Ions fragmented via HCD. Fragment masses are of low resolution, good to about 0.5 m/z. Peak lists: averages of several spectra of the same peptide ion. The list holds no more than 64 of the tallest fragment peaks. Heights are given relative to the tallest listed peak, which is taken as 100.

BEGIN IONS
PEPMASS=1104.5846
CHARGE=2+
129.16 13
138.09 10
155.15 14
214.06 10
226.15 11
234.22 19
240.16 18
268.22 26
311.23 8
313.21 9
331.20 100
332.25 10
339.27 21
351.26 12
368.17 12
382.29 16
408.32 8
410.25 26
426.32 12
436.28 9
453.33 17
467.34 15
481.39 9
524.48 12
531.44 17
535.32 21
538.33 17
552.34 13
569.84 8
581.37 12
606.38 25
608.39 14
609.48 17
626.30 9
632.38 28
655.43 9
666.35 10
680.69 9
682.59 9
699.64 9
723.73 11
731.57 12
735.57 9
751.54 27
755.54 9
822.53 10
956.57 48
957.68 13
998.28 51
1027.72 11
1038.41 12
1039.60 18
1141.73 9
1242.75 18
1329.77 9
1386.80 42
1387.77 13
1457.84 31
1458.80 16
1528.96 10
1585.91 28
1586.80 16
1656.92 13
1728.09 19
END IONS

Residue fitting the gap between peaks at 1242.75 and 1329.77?
It works out to 87.02, which fits serine (S) (residue mass 87.03).

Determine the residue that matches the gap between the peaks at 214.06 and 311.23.
Peak-to-peak difference 97.17; matches proline (P), residue mass 97.05.

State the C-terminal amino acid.
Residue: lysine (K).

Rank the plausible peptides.
VNPGIAAGAAGSTNAPQVTSIPSK
Chance of being right: 99%
Alternatives: none found

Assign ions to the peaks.
y(2) 234.22
y(3) 331.20
y(5) 531.44
y(6) 632.38
y(7) 731.57
y(9) 956.57
y(10) 1027.72
y(11) 1141.73
y(12) 1242.75
y(13) 1329.77
y(14) 1386.80
y(15) 1457.84
y(16) 1528.96
y(17) 1585.91
y(18) 1656.92
y(19) 1728.09
y(22)^2 998.28
b(2) 214.06
b(3) 311.23
b(4) 368.17
b(5) 481.39
b(6) 552.34
b(9) 751.54
b(10) 822.53
y(1)-H2O 129.16
y(3)-H2O 313.21
y(4)-H2O 426.32
b(4)-NH3 351.26
b(6)-NH3 535.32
b(7)-NH3 606.38
a(5) 453.33
a(6) 524.48
a(13) 1039.60
y(9)+i 957.68
y(14)+i 1387.77
y(15)+i 1458.80
y(17)+i 1586.80